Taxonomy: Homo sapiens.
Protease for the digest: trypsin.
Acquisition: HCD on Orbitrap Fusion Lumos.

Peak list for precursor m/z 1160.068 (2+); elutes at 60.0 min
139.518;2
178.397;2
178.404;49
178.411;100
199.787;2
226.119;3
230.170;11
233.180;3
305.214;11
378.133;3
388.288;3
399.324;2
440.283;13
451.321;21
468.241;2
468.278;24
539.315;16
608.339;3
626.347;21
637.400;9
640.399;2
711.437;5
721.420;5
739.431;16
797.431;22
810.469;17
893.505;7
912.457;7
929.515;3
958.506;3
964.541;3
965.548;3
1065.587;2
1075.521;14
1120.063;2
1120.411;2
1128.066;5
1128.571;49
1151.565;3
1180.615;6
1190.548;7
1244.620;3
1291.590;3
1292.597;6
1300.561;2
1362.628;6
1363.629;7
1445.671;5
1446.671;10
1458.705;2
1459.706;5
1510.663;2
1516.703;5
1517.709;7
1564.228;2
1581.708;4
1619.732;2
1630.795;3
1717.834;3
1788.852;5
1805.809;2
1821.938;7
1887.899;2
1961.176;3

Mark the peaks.
451.321 -> y1+ | 637.400 -> y2+ | 797.431 -> y3+ | 912.457 -> y4+ | 1075.521 -> y5+ | 1190.548 -> y6+ | 1291.590 -> y7+ | 1362.628 -> y8+ | 468.278 -> b1+ | 539.315 -> b2+ | 626.347 -> b3+ | 739.431 -> b4+ | 810.469 -> b5+ | 1244.620 -> b9+ | 1445.671 -> y9-CH4SO+ | 1516.703 -> y10-CH4SO+ | 608.339 -> b3-H2O+ | 721.420 -> b4-H2O+ | 893.505 -> b6-CH4SO+ | 964.541 -> b7-CH4SO+ | 1065.587 -> b8-CH4SO+ | 1180.615 -> b9-CH4SO+ | 1458.705 -> b11-CH4SO+ | 440.283 -> a1+ | 711.437 -> a4+ | 1128.066 -> precursor-CH4SO++ | 1151.565 -> precursor-NH3++ | 305.214 -> whole tag | 965.548 -> b7-CH4SO+ isotope | 1363.629 -> y8+ isotope | 1517.709 -> y10-CH4SO+ isotope

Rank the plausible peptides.
1) [+304.2071]-YASIAM[+15.9949]ATDYDC[+57.0215]WK[+304.2071]	confident

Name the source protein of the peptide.
S-methyl-5'-thioadenosine phosphorylase (MTAP, Q13126), residues 212 to 225.